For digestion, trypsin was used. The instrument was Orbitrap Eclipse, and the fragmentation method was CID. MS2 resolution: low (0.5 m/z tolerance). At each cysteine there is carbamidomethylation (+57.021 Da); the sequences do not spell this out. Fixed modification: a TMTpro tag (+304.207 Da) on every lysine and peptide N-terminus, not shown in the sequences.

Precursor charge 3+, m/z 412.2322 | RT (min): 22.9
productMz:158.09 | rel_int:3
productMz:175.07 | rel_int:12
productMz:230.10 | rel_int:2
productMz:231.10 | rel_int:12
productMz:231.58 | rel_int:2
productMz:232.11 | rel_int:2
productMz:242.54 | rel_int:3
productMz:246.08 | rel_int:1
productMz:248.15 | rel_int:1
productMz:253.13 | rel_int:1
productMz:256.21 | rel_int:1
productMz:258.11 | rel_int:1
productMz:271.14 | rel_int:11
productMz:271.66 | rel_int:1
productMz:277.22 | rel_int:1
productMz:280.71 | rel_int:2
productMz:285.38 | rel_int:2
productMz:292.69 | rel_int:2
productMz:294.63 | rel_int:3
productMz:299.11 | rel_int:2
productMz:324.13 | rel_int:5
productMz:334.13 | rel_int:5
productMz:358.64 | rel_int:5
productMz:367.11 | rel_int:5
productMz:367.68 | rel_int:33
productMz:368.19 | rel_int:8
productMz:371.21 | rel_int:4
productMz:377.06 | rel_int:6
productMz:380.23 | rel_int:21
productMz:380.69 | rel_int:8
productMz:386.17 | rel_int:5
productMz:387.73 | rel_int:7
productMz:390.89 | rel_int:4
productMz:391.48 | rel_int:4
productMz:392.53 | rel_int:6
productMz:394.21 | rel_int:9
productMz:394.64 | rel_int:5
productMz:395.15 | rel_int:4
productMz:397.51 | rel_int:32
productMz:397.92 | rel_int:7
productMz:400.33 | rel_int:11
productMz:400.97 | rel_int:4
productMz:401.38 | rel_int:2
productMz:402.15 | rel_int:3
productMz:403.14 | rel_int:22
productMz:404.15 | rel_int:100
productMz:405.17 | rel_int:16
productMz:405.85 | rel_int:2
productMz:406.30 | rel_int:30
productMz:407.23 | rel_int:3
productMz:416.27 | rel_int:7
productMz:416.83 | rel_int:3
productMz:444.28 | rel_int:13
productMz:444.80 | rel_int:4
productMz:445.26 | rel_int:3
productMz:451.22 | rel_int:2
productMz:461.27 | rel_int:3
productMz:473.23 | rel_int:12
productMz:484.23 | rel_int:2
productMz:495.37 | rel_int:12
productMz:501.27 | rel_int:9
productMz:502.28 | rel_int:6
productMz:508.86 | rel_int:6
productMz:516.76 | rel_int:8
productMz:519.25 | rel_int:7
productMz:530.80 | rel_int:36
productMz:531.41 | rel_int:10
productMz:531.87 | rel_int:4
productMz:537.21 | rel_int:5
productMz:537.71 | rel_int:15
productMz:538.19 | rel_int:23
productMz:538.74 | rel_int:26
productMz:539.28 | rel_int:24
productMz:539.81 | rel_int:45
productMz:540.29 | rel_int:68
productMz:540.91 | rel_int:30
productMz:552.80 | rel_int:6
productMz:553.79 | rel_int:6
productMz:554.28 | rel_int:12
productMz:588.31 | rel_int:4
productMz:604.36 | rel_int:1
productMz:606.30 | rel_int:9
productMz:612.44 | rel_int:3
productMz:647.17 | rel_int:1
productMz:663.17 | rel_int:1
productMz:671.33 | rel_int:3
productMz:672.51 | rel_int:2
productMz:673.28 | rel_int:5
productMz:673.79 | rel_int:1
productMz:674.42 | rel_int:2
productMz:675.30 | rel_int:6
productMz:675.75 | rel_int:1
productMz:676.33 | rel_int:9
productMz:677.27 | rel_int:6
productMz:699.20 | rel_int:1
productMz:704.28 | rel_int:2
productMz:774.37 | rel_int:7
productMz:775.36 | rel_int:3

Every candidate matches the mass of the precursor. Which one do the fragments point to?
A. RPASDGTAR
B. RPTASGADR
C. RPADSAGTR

The peptide is RPASDGTAR (A). Matches (b and y ions) = 15 for A, 9 for B and 11 for C.

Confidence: very strong
Marked peaks:
mz,ion
175.07,y1+
231.10,b1++
404.15,y4+
405.17,y4+ M+1
406.30,precursor-H2O+++
461.27,b1+
495.37,b7++
519.25,y5+
530.80,b8++
540.29,b2-H2O+
606.30,y6+
774.37,y8+
775.36,y8+ M+1